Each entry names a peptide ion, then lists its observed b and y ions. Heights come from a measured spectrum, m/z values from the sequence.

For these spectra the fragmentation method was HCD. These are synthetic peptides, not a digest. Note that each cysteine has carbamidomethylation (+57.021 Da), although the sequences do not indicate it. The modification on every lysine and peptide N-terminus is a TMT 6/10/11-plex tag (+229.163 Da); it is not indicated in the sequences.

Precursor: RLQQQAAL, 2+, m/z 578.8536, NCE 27
132.102;4.00 "y1"
203.139;9.00 "y2"
378.240;6.00 "b4 2+"
386.271;3.00 "b1"
442.269;28.00 "b5 2+"
477.788;62.99 "b6 2+"
513.306;100.00 "b7 2+"
627.414;5.00 "b3"
755.473;4.00 "b4"
883.531;4.00 "b5"
954.568;5.00 "b6"

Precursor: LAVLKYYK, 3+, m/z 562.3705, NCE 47
343.254;66.02 "b1"
376.276;46.00 "y1"
414.291;100.00 "b2"
492.355;10.00 "b5 2+"
513.360;66.02 "b3"
530.334;5.00 "y4 2+"
539.339;35.01 "y2"
573.886;2.00 "b6 2+"
586.876;5.00 "y5 2+"
626.444;25.00 "b4"
636.410;4.00 "y6 2+"
671.929;4.00 "y7 2+"
702.402;31.01 "y3"
1059.660;2.00 "y4"
1172.744;3.00 "y5"

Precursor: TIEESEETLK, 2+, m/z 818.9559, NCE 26
331.218;50.00 "b1"
376.276;100.00 "y1"
444.302;50.00 "b2"
573.345;50.00 "b3"
590.407;50.00 "y3"
702.387;50.00 "b4"
935.525;50.00 "y6"
1064.567;50.00 "y7"
1193.610;50.00 "y8"